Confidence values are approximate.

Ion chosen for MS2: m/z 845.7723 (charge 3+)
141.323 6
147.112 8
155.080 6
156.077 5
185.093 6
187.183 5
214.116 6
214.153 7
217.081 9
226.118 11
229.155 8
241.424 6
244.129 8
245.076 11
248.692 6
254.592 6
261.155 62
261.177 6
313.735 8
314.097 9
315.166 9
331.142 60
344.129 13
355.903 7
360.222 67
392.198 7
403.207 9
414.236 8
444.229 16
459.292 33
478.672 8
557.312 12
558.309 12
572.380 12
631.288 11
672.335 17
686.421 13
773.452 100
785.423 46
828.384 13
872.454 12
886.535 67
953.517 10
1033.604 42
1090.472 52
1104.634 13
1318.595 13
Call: MAQLLDLSVDESEAFLSNLVVNK [high, 99%]
Calculated mass: 2534.2938 Da; Error: +0.5 ppm; Intensity explained: 73%; Bonds covered: 16 of 22; Precursor neutral mass: 2534.295 Da; Residues whose order the peaks leave open: M1-Q3, V9-E13
Peak assignments: 773.452 y7; 886.535 y8; 360.222 y3; 261.155 y2; 331.142 b3; 785.423 b7; 1033.604 y9; 459.292 y4; 672.335 b6; 444.229 b4; 686.421 y6; 1104.634 y10; 557.312 b5; 872.454 b8; 572.380 y5; 245.076 int DE; 953.517 b9-H2O; 315.166 int LSN; 217.081 int ES; 147.112 y1; 244.129 y2-NH3; 414.236 int SNLV; 214.116 int VN

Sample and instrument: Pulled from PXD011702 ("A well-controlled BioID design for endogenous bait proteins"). Species sampled: Homo sapiens. Digestion enzyme: trypsin. Measured on Q Exactive. Charge deconvolution was applied to those fragments whose charge was readable.